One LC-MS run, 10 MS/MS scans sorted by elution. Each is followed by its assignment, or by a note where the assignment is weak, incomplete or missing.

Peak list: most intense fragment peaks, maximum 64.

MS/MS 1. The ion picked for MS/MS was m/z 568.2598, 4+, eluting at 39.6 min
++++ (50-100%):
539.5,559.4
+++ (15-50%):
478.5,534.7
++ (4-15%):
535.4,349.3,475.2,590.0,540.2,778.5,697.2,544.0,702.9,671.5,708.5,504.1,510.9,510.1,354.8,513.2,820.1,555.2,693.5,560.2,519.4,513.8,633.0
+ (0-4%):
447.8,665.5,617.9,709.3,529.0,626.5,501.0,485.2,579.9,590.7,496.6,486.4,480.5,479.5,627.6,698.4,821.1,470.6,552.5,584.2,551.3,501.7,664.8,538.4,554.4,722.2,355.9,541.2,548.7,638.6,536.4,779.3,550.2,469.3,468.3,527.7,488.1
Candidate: EEDC[Carbamidomethyl]HS[Phospho]PTSKPPKPDQPLK - 65%; or EEDC[Carbamidomethyl]HSPTS[Phospho]KPPKPDQPLK - 15%; or EEDC[Carbamidomethyl]HSPT[Phospho]SKPPKPDQPLK - 15%
Matched peaks (first sequence): {"485.2": "y4", "349.3": "y6++", "478.5": "y13+++", "513.2": "b9-H3PO4++"}

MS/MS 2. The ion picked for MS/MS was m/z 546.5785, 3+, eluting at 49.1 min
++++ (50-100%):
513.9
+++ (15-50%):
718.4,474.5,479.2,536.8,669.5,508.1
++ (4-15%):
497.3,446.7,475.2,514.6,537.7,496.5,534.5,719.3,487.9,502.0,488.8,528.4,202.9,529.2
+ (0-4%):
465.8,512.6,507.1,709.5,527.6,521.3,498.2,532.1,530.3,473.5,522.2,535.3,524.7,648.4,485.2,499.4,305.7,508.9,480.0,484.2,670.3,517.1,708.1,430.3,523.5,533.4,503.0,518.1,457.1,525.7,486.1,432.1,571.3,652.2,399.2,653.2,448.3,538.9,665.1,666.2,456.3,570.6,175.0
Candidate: SDPYHATTGPLS[Phospho]PSK - 75%; or SDPYHATTGPLSPS[Phospho]K - 15%
Matched peaks (first sequence): {"718.4": "y13++", "479.2": "y13+++", "202.9": "b2", "465.8": "b9++", "305.7": "y6-H3PO4++", "475.2": "y9-H2O++", "669.5": "y13-H3PO4++", "513.9": "p-H3PO4+++"}

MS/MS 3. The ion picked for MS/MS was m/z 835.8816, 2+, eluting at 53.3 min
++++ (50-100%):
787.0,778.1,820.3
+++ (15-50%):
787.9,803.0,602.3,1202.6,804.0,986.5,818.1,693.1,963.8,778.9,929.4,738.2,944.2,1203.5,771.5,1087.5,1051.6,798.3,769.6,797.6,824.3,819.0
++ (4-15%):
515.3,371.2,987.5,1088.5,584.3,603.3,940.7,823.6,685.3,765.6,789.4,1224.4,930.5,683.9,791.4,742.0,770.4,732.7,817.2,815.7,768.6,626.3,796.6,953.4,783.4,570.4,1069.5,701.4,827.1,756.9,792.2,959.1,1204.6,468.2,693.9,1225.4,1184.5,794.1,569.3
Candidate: STS[Phospho]IDTGPTESPASLK - 50%; or S[Phospho]TSIDTGPTESPASLK - 25%; or ST[Phospho]SIDTGPTESPASLK - 20%
Matched peaks (first sequence): {"515.3": "y5", "602.3": "y6", "929.4": "y9", "986.5": "y10", "1087.5": "y11", "1202.6": "y12", "742.0": "y14++", "584.3": "b5", "685.3": "b6", "1184.5": "y12-H2O", "371.2": "b4-H3PO4", "787.0": "p-H3PO4++", "827.1": "p-H2O++", "603.3": "y6 isotope", "930.5": "y9 isotope", "987.5": "y10 isotope", "1088.5": "y11 isotope", "1203.5": "y12 isotope"}

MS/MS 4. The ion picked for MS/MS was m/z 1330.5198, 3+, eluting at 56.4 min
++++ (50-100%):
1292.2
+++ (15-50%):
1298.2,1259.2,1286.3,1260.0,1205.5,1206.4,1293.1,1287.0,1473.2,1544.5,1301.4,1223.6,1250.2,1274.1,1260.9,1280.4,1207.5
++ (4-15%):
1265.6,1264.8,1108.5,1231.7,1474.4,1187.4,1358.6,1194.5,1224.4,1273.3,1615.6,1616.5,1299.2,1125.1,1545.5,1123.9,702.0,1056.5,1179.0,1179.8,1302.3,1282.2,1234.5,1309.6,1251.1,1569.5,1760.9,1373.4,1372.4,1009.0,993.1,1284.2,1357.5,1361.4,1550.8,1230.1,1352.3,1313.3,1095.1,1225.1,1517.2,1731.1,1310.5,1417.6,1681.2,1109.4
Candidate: EAQGQEGEEAEEGEEKEEEEGAAATS[Phospho]PPAEEAAS[Phospho]PEK - 90%
Matched peaks: {"1205.5": "y11", "1372.4": "y12", "1544.5": "y14", "1615.6": "y15", "1194.5": "y22++", "1352.3": "y25++", "1123.9": "b20++", "1223.6": "b23++", "1309.6": "b25++", "1187.4": "y11-H2O", "1179.0": "b22-H2O++", "1681.2": "b32-H2O++", "1259.2": "y23++ or b24++", "1473.2": "y13 or b14", "1298.2": "p-H3PO4+++", "1373.4": "y12 isotope", "1545.5": "y14 isotope", "1616.5": "y15 isotope"}

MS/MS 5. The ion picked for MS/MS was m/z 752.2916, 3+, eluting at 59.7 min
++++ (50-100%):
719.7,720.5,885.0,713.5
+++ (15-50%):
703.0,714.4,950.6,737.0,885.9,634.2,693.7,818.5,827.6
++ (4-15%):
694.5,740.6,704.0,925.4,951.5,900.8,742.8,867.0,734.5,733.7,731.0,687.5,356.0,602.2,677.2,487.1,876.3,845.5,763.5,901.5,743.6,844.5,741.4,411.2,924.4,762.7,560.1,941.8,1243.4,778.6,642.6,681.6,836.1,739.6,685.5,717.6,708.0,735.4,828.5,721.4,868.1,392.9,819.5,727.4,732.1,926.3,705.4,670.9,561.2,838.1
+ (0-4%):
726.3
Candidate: [Gln->pyro-Glu]-QDEMDESDDDLDDKPS[Phospho]PIK - 80%; or [Gln->pyro-Glu]-QDEMDES[Phospho]DDDLDDKPSPIK - 10%
Matched peaks (first sequence): {"827.6": "y14++", "885.0": "y15++", "950.6": "y16++", "634.2": "y16+++", "677.2": "y17+++", "356.0": "b3", "487.1": "b4", "602.2": "b5", "731.0": "b6", "778.6": "y14-H3PO4++", "836.1": "y15-H3PO4++", "687.5": "b12-H2O++", "900.8": "b16-H3PO4++", "719.7": "p-H3PO4+++", "732.1": "b6 isotope"}

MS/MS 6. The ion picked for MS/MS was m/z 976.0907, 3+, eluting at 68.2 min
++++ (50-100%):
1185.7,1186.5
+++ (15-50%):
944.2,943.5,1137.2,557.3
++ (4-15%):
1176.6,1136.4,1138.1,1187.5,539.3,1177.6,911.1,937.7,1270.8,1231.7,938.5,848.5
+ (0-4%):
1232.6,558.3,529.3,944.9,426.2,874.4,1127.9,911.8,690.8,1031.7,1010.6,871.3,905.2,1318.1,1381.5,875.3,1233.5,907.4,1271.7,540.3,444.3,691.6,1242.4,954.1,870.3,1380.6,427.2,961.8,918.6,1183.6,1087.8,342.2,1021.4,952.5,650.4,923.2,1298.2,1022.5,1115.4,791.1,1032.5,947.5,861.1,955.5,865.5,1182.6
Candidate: TGDLGIPPNPEDRS[Phospho]PS[Phospho]PEPIYNSEGK - 80%; or TGDLGIPPNPEDRSPS[Phospho]PEPIYNS[Phospho]EGK - 5%
Matched peaks (first sequence): {"1031.7": "y17++", "1137.2": "y19++", "1185.7": "y20++", "1270.8": "y22++", "557.3": "b6", "1136.4": "y20-H3PO4++", "1176.6": "y20-H2O++", "426.2": "b5-H2O", "539.3": "b6-H2O", "529.3": "a6", "943.5": "p-H3PO4+++", "540.3": "b6-H2O isotope", "558.3": "b6 isotope"}

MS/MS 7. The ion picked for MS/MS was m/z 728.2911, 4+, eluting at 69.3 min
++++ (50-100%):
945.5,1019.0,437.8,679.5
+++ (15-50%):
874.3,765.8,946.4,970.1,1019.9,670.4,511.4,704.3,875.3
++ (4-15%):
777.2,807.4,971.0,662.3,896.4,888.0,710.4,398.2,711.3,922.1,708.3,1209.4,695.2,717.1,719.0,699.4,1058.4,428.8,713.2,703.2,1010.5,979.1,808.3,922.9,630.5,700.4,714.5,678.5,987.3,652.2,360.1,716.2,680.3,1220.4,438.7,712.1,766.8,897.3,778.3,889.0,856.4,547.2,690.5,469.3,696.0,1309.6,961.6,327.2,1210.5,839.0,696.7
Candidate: MGQAGS[Phospho]TIS[Phospho]NSHAQPFDFPDDSQNAK - 35%; or MGQAGS[Phospho]TISNS[Phospho]HAQPFDFPDDSQNAK - 30%; or MGQAGST[Phospho]IS[Phospho]NSHAQPFDFPDDSQNAK - 10%; or MGQAGST[Phospho]ISNS[Phospho]HAQPFDFPDDSQNAK - 5%
Matched peaks (first sequence): {"547.2": "y5", "662.3": "y6", "777.2": "y7", "874.3": "y8", "437.8": "y8++", "511.4": "y9++", "713.2": "b7", "765.8": "b14++", "888.0": "b16++", "945.5": "b17++", "1019.0": "b18++", "856.4": "y8-H2O", "695.2": "b7-H2O", "717.1": "b14-H3PO4++", "839.0": "b16-H3PO4++", "896.4": "b17-H3PO4++", "970.1": "b18-H3PO4++", "1058.4": "b19-H2O++", "360.1": "a4", "778.3": "y7 isotope", "875.3": "y8 isotope"}

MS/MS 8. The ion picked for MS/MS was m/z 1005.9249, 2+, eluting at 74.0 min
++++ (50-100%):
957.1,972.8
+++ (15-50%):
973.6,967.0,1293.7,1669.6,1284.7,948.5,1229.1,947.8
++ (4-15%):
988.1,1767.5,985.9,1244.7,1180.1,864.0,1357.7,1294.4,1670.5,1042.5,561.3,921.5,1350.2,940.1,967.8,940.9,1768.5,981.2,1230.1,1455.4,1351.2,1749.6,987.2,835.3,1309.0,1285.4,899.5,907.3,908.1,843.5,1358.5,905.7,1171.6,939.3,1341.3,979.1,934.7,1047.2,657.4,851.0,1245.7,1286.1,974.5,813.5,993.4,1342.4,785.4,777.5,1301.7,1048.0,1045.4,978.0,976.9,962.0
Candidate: IVETINS[Phospho]DS[Phospho]DSEFGIPK - 60%; or IVETINS[Phospho]DSDS[Phospho]EFGIPK - 10%; or IVET[Phospho]INS[Phospho]DSDSEFGIPK - 5%; or IVETINSDS[Phospho]DS[Phospho]EFGIPK - 5%
Matched peaks (first sequence): {"561.3": "y5", "777.5": "y7", "1341.3": "y11", "1455.4": "y12", "835.3": "y14++", "1767.5": "b15", "851.0": "y15-H3PO4++", "1749.6": "b15-H2O", "1669.6": "y14 or b15-H3PO4", "957.1": "p-H3PO4++", "1342.4": "y11 isotope", "1768.5": "b15 isotope"}

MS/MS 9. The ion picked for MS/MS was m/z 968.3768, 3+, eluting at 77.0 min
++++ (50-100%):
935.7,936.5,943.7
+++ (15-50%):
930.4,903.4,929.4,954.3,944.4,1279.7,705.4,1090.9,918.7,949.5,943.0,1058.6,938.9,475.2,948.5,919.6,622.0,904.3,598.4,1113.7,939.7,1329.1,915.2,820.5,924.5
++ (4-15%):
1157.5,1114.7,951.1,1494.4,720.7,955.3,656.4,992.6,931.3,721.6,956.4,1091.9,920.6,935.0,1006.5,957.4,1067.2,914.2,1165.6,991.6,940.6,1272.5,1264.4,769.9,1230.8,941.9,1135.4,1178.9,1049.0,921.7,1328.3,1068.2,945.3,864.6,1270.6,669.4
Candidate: DVMSDETNNEETES[Phospho]PS[Phospho]QEFVNITK - 98%
Matched peaks: {"475.2": "y4", "622.0": "y10++", "705.4": "y11++", "769.9": "y12++", "820.5": "y13++", "949.5": "y15++", "1178.9": "y19++", "1135.4": "b10", "1264.4": "b11", "1494.4": "b13", "1165.6": "b19++", "1006.5": "y16++ or b9", "1279.7": "y21++ or b22-H3PO4++", "935.7": "p-H3PO4+++"}

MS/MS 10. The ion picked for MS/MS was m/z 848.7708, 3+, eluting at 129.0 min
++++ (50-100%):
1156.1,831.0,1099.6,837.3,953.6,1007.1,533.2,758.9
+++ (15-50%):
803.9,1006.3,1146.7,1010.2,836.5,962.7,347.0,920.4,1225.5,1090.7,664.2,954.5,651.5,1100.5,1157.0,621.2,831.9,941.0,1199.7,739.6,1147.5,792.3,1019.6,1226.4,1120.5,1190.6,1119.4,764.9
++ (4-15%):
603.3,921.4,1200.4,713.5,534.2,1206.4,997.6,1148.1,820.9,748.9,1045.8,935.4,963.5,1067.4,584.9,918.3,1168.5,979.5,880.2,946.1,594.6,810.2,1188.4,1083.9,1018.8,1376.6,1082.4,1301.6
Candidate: FSSWIGGSILASLGTFQQMWISK - 99%
Matched peaks: {"347.0": "y3", "533.2": "y4", "664.2": "y5", "792.3": "y6", "920.4": "y7", "1067.4": "y8", "1168.5": "y9", "584.9": "y9++", "1225.5": "y10", "713.5": "y12++", "748.9": "y13++", "962.7": "y18++", "621.2": "b5", "935.4": "b9", "1119.4": "b11", "1206.4": "b12", "1376.6": "b14", "941.0": "b18++", "1006.3": "b19++", "1099.6": "b20++", "1156.1": "b21++", "1199.7": "b22++", "1301.6": "b13-H2O", "651.5": "b13-H2O++", "803.9": "b16-H2O++", "997.6": "b19-H2O++", "1090.7": "b20-H2O++", "534.2": "y4 isotope", "921.4": "y7 isotope", "1226.4": "y10 isotope"}

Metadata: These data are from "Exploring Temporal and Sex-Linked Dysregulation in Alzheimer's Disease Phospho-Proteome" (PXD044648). The sample was prepared from Mus musculus. Sample details: material: hippocampus; time: 9 months of age; extract: TiO2-enriched phosphopeptides. Proteolysis was carried out with trypsin. MS/MS on LTQ Orbitrap Elite, fragmentation by CID. Low-resolution MS/MS; allow 0.5 m/z on fragment masses.